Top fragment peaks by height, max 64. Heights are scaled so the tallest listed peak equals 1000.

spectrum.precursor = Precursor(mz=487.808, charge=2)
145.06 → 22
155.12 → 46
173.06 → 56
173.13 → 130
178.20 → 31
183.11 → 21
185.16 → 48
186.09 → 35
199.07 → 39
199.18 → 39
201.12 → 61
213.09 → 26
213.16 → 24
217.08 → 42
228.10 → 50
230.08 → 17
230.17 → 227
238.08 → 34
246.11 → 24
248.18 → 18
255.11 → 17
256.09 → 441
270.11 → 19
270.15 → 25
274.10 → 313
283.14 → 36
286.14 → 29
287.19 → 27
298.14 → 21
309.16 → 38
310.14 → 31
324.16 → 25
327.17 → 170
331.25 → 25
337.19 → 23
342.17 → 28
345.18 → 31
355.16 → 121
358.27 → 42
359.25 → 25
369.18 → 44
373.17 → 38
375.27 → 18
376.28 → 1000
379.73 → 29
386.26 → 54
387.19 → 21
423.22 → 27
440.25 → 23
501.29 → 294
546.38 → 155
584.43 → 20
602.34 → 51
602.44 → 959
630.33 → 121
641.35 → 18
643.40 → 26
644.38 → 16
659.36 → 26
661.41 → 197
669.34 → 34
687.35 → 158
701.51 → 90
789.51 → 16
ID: GDTVLLK(tmt)
ID confidence: likely
Observed mass: 973.601 Da
Peak annotations:
a2+	145.06
b2+	173.06
internal TV-CO	173.13
internal TV-H2O	183.11
internal VL-CO	185.16
internal DT-H2O	199.07
internal TV	201.12
internal VL	213.16
internal DT	217.08
whole tag	230.17
a3+	246.11
b3-H2O+	256.09
b3+	274.10
a4+	345.18
b4-H2O+	355.16
y1-H2O+	358.27
y1-NH3+	359.25
b4+	373.17
y1+	376.28
y3-H2O+	584.43
y3+	602.44
y4+	701.51

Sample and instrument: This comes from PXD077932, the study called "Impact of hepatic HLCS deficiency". The sample is from Mus musculus. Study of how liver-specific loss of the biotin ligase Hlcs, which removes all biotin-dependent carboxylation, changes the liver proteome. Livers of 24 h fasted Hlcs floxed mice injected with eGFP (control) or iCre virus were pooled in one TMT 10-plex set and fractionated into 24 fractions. Sample details: run type: fraction series; material: liver; genotype: Hlcs floxed; time: 24 h fasted; tmt mix: eGFP-injected control and iCre-injected Hlcs liver knockout; fraction: 19. Proteolysis: trypsin. Data were collected with HCD fragmentation on Orbitrap Fusion Lumos.